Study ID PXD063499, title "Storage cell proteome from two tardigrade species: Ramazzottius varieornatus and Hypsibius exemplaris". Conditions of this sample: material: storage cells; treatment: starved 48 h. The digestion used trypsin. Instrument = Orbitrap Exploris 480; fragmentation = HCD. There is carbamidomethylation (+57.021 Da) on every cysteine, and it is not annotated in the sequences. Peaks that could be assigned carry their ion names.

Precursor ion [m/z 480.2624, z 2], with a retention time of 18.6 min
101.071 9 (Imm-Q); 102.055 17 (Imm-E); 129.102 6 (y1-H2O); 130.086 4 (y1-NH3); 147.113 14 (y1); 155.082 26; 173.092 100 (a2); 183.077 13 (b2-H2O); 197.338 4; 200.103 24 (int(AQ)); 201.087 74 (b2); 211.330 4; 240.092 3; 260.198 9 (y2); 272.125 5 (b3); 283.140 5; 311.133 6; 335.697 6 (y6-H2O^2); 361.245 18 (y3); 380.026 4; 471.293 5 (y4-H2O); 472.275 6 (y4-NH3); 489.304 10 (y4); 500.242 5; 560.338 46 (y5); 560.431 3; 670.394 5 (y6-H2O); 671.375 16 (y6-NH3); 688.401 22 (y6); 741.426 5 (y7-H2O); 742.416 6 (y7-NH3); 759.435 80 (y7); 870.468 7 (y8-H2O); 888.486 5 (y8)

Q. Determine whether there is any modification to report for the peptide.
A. None to report.

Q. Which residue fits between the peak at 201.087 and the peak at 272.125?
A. Peak-to-peak difference 71.038; matches alanine (A), residue mass 71.037.

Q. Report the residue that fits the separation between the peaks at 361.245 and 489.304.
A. The difference is 128.059, which corresponds to glutamine (Q), residue mass 128.059.

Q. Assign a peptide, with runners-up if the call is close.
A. AEAQAQTLK (prob. 0.99)

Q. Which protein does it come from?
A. Nudix hydrolase domain-containing protein (RvY_13416, A0A1D1VRV0, Ramazzottius varieornatus), residues 68 to 76.

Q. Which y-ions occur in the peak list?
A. y1, y2, y3, y4, y5, y6, y7 and y8.